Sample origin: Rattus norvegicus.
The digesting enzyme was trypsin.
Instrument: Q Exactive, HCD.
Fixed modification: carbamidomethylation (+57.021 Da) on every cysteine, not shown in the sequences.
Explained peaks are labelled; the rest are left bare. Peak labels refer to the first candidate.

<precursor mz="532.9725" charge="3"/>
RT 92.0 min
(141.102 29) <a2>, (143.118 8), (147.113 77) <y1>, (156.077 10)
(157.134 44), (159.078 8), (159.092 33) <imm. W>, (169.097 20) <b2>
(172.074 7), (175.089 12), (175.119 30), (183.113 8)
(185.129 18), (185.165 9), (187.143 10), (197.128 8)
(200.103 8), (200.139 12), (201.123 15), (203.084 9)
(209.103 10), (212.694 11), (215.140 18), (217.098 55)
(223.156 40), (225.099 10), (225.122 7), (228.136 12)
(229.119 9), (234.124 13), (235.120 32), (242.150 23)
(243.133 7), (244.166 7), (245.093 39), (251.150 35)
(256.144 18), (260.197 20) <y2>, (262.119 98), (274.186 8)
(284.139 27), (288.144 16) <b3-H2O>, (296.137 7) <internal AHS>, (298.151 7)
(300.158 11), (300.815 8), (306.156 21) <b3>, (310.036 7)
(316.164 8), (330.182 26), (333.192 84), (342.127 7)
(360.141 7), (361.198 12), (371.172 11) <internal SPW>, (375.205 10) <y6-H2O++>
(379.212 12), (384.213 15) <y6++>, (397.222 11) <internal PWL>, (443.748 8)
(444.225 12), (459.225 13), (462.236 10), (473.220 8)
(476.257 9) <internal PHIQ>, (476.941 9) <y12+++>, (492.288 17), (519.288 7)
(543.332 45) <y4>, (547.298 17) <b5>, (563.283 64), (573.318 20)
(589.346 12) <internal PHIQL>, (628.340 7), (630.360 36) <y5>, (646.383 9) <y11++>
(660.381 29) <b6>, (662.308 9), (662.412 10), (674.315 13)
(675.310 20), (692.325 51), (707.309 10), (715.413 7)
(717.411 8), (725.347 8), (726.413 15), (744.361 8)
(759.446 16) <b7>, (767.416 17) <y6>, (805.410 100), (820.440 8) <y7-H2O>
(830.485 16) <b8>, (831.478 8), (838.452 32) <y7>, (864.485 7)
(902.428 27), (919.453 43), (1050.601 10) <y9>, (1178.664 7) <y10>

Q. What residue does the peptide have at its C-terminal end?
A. K = lysine.

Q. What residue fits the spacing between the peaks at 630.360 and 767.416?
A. Gap: 137.056 | Match: histidine (H) | Residue mass: 137.059

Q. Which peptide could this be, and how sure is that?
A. APHIQLVAHSPWLK
Estimated probability: 99%
Another precursor seems to contribute: FNLETEWK (2+, m/z 533.76): b2 262.119, y2 333.192, y3 462.236, y4 563.283, y5 692.325, y6 805.410, y7 919.453